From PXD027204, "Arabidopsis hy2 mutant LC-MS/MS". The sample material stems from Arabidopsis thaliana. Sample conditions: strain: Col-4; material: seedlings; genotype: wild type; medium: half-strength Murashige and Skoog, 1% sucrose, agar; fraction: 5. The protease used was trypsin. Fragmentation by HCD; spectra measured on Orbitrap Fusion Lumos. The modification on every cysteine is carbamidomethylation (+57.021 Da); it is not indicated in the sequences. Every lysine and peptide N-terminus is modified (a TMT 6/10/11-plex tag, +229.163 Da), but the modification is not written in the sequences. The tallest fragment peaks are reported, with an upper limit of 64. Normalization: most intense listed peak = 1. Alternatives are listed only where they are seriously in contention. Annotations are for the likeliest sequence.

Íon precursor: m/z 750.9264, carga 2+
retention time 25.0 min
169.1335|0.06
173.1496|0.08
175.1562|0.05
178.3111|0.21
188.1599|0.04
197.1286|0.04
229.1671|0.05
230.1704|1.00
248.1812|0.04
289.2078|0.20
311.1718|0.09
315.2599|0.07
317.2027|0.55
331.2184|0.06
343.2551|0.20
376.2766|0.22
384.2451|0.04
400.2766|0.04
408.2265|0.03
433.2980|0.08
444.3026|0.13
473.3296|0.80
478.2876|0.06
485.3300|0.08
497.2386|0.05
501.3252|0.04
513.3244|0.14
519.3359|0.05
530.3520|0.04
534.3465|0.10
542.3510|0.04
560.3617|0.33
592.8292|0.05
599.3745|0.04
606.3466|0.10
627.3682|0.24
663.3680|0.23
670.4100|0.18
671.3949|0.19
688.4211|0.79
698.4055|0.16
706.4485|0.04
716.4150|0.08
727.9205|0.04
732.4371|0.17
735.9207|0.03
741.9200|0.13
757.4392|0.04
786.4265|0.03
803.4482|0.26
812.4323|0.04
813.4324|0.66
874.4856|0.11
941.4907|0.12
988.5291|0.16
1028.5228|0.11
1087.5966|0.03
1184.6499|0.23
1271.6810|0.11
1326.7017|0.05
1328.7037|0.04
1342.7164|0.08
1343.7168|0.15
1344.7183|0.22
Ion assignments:
- 169.13: PV-CO internal
- 197.13: PV internal
- 230.17: whole tag
- 289.21: a1
- 311.17: PVN internal
- 317.20: b1
- 376.28: y1
- 473.33: y2
- 485.33: a3
- 497.24: PVNAN[+0.9840] internal
- 513.32: b3
- 542.35: y3-H2O
- 560.36: y3
- 592.83: y9^2+
- 599.37: a4
- 627.37: b4
- 670.41: y4-H2O
- 671.39: y4-NH3
- 688.42: y4
- 698.41: b5
- 741.92: parent-H2O^2+
- 786.43: y5-NH3
- 803.45: y5
- 813.43: b6
- 874.49: y6
- 941.49: b7
- 988.53: y7
- 1028.52: b8
- 1087.60: y8
- 1184.65: y9
Putative peptide: SPVNAN[+0.9840]QSPK
How sure: 0.99
Alternatives: none in contention
Modified residues: deamidation on N6
Chemical formula: C59[13C]8H111N15[15N]2O21
Calculated monoisotopic mass: 1499.8350 Da
Explained intensity: 71%
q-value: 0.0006